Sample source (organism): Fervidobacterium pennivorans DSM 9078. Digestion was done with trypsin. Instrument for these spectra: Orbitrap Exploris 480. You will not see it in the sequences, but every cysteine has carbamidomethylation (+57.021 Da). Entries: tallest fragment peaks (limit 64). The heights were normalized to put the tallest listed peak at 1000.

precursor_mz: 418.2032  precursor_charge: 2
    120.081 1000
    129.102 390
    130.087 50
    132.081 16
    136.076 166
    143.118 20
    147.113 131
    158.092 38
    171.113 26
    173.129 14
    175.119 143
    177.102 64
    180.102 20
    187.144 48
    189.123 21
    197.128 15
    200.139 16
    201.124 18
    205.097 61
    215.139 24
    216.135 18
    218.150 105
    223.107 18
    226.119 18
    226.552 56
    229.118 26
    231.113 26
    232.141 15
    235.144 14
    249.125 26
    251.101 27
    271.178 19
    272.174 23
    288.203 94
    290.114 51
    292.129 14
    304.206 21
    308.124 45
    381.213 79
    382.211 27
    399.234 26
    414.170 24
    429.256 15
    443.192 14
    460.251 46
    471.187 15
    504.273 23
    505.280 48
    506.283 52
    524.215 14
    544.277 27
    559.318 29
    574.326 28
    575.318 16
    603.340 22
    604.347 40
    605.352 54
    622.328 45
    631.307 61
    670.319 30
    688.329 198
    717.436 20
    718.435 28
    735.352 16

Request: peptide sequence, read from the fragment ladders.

The precursor appears at m/z 418.2032 with charge 2+; its neutral mass is 834.392 Da.

Take water plus a proton (19.018) as the start and read the y series from the C-terminus:
y1 147.113: +128.095 = K
y2 218.150: +71.037 = A
y3 381.213: +163.063 = Y
y4 544.277: +163.064 = Y
y5 631.307: +87.030 = S
y6 688.329: +57.022 = G
From the last y ion to the intact peptide (MH+): 147.07 = F

Reading from the N-terminal end, the b series starts at a proton (1.007):
b2 205.097: +204.090 = a mass that would fit F + G
b3 292.129: +87.032 = S

The peptide comes out as FGSYYAK, calculated mass 834.391 Da.

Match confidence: near certain
Ion assignments: 147.113 [y1]; 218.150 [y2]; 381.213 [y3]; 544.277 [y4]; 631.307 [y5]; 688.329 [y6]; 205.097 [b2]; 292.129 [b3]; 129.102 [y1-H2O]; 130.087 [y1-NH3]; 200.139 [y2-H2O]; 201.124 [y2-NH3]; 670.319 [y6-H2O]; 177.102 [a2]; 223.107 [SY-CO internal]; 251.101 [SY internal]; 290.114 [GSY-H2O internal]; 308.124 [GSY internal]; 471.187 [GSYY internal]; 120.081 [imm. F]; 136.076 [imm. Y]